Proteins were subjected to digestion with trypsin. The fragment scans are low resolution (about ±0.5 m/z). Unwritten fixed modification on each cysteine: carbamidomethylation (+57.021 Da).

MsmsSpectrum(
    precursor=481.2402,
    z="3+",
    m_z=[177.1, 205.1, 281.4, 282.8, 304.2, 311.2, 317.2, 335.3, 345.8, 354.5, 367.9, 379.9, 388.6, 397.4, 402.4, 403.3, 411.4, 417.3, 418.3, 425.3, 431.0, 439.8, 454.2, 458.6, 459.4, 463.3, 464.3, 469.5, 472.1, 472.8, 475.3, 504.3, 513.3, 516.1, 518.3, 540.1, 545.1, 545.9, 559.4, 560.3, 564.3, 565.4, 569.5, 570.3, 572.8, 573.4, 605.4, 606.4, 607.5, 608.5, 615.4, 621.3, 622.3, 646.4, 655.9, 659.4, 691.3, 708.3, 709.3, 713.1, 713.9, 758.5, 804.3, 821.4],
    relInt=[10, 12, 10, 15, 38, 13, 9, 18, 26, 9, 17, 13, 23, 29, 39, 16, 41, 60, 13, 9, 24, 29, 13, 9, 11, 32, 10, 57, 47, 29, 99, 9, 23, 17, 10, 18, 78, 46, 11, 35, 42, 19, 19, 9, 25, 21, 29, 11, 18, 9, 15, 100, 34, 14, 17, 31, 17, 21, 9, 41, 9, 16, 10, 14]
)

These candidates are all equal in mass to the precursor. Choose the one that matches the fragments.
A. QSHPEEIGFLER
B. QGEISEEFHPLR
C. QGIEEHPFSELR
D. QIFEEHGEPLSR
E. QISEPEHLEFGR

Candidate A.

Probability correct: 99%
Assignments: 177.1: b3(2+); 304.2: y2; 367.9: y6(2+); 402.4: b7-H2O(2+); 411.4: b7(2+); 417.3: y3; 418.3: y3 isotope; 439.8: b8(2+); 475.3: p-H2O(3+); 513.3: b9(2+); 545.1: y9(2+); 564.3: y4; 565.4: y4 isotope; 621.3: y5; 622.3: y5 isotope; 708.3: b6; 709.3: b6 isotope; 821.4: b7